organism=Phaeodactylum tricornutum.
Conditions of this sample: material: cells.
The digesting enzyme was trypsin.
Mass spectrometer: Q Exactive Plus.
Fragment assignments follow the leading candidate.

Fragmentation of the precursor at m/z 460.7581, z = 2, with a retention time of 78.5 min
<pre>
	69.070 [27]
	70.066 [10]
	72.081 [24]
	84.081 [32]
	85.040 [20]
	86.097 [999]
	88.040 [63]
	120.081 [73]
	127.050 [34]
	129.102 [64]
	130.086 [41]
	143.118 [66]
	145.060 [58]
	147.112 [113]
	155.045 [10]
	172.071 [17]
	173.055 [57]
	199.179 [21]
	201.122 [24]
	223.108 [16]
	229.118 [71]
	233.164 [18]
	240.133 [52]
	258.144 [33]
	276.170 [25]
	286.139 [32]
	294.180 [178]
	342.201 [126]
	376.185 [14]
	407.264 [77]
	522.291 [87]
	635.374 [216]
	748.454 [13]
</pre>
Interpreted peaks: imm. L/I = 86.097, y5 = 635.374, y2 = 294.180, ILD internal = 342.201, y1 = 147.112, y4 = 522.291, y3 = 407.264, imm. F = 120.081, LD internal = 229.118, y1-H2O = 129.102, a1 = 88.040, a2 = 145.060, b2 = 173.055, y1-NH3 = 130.086, a3 = 258.144, imm. K-NH3 = 84.081, b3 = 286.139, y2-H2O = 276.170, LD-CO internal = 201.122, DLF internal = 376.185, y6 = 748.454, b2-H2O = 155.045
Candidate: DGILDLFK
Estimated confidence: 99%
Other candidates: none close
Chemical formula: C43H69N9O13
Calculated mass: 919.5015 Da
Error: +0.2 ppm
Intensity explained: 89%
From protein: Amino acid transporter transmembrane domain-containing protein (PTTT1_LOCUS35249, A0A8J9X5P1)
Protein positions: 403-410
Taxon: Phaeodactylum tricornutum
Observed mass: 919.502 Da
Residues the ladder does not order: D1-G2